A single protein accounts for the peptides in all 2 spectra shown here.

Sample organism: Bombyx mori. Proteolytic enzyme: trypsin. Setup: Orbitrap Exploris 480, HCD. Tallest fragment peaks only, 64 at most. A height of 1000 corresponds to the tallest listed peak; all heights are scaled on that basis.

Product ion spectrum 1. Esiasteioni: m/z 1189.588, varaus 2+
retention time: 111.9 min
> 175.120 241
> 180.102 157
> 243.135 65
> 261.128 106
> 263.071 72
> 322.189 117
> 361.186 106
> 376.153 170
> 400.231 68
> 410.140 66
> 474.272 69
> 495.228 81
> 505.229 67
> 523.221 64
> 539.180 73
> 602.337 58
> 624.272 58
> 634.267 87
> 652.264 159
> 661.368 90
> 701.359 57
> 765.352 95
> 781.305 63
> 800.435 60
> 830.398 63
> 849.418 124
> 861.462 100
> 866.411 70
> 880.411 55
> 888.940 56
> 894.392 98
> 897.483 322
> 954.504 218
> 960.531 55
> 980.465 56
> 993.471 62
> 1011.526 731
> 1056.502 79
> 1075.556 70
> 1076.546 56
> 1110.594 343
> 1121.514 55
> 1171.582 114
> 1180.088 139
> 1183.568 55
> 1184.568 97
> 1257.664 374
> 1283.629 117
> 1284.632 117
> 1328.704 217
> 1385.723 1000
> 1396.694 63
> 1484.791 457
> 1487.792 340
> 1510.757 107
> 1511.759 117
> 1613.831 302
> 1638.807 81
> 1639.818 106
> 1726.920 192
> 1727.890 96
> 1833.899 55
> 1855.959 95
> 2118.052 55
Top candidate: LM(ox)DFELEVGAFVGGPPTQLGER - very high
Assignments: 175.120: y1; 243.135: internal EL; 261.128: b2; 263.071: internal M(ox)D; 361.186: y3; 376.153: b3; 410.140: internal M(ox)DF; 474.272: y4; 495.228: a4; 505.229: internal DFEL; 523.221: b4; 539.180: internal M(ox)DFE; 624.272: a5; 652.264: b5; 765.352: b6; 800.435: y7; 830.398: b7-CH4SO; 894.392: b7; 897.483: y8; 954.504: y9; 993.471: b8; 1011.526: y10; 1110.594: y11; 1121.514: b10; 1257.664: y12; 1328.704: y13; 1385.723: y14; 1484.791: y15; 1613.831: y16; 1726.920: y17; 1855.959: y18; 2118.052: y20

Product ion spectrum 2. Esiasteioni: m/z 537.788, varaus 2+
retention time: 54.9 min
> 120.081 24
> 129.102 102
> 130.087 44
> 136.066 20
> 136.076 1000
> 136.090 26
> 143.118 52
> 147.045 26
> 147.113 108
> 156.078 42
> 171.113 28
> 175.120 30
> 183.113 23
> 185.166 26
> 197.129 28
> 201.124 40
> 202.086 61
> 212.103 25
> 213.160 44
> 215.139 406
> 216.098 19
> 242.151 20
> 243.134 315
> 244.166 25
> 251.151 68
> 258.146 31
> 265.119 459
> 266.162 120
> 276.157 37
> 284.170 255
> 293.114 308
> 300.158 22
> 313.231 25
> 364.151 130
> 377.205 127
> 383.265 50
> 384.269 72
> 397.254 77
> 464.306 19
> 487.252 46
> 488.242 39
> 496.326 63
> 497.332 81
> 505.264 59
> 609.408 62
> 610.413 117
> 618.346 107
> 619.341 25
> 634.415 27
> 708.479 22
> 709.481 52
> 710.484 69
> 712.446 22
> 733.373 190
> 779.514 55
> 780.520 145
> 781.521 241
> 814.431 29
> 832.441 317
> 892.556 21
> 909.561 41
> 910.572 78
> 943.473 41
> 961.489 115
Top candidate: LEVDIQTEK - very high
Assignments: 129.102: y1-H2O; 130.087: y1-NH3; 147.113: y1; 215.139: a2; 243.134: b2; 258.146: y2-H2O; 276.157: y2; 377.205: y3; 487.252: y4-H2O; 505.264: y4; 618.346: y5; 733.373: y6; 814.431: y7-H2O; 832.441: y7; 943.473: y8-H2O; 961.489: y8

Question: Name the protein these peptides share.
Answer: Fumarylacetoacetase (693082, Q2F699).

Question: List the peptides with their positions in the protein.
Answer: LMDFELEVGAFVGGPPTQLGER (196-217), LEVDIQTEK (301-309).

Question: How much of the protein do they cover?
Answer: 7% of the protein: 31 of 423 residues.